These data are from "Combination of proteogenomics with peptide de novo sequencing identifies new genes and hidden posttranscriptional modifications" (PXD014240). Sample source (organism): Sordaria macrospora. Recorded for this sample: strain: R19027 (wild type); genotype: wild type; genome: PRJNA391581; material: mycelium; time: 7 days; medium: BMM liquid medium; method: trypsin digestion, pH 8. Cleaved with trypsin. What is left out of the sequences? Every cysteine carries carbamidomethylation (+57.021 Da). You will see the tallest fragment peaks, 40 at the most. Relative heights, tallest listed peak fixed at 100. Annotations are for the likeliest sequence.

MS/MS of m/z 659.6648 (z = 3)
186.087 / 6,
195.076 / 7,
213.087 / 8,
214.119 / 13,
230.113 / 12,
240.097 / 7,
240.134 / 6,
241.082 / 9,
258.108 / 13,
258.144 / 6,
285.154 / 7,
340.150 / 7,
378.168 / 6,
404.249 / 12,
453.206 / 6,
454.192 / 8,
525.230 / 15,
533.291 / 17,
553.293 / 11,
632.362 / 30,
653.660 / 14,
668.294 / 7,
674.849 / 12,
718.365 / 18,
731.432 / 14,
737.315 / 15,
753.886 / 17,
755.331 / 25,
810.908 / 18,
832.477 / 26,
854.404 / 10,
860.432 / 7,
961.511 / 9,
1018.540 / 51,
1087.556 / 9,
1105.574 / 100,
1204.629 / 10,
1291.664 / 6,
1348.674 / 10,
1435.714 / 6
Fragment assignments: 404.25 y3, 533.29 y4, 632.36 y5, 731.43 y6, 832.48 y7, 961.51 y8, 1018.54 y9, 1105.57 y10, 553.29 y10^2, 1204.63 y11, 1291.66 y12, 1348.67 y13, 674.85 y13^2, 1435.71 y14, 718.37 y14^2, 753.89 y15^2, 810.91 y16^2, 860.43 y17^2, 258.11 b2, 258.14 y2-H2O, 1087.56 y10-H2O, 240.10 b2-H2O, 241.08 b2-NH3, 340.15 b3-NH3, 453.21 b4-H2O, 454.19 b4-NH3, 525.23 b5-NH3, 668.29 b7-H2O, 755.33 b8-H2O, 854.40 b9-H2O, 230.11 a2, 653.66 p-H2O^3, 186.09 internal-NA, 214.12 internal-VN, 285.15 internal-VNA
Best candidate: QEVNASGSVSGETVVEKEK
Assignment confidence: 99%
Mods: none
Formula: C81H137N23O34
Calculated monoisotopic mass: 1975.9698 Da
Intensity explained: 93%
Cleavages seen: 15 of 18
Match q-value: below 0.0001
Observed mass: 1975.973 Da